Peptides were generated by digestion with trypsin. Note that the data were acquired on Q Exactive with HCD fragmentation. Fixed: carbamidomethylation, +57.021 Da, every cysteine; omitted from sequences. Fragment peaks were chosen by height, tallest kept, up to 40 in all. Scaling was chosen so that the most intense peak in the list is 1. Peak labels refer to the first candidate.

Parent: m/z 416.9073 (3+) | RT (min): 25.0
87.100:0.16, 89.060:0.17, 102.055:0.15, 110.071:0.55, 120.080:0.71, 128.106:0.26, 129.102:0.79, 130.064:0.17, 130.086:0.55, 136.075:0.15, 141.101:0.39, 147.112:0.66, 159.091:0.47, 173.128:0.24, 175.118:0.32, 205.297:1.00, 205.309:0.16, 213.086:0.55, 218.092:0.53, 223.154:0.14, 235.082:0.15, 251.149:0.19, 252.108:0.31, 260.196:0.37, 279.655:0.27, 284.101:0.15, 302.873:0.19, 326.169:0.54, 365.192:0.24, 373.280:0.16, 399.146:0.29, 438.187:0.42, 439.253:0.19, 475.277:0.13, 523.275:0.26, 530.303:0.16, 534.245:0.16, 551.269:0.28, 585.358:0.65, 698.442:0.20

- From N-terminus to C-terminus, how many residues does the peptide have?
  Its length is 10 residues.

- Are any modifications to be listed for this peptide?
  No, none.

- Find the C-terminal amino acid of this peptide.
  It is lysine (K).

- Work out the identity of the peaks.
  imm. H 110.071 | y1-H2O 129.102 | y1-NH3 130.086 | y1 147.112 | imm. W 159.091 | y2 260.196 | internal LPD 326.169 | internal NHL 365.192 | y3 373.280 | internal WNH 438.187 | internal LPDI 439.253 | y8²⁺ 475.277 | a4 523.275 | b4-NH3 534.245 | b4 551.269 | y5 585.358 | y6 698.442

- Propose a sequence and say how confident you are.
  IWNHLPDIIK, 99%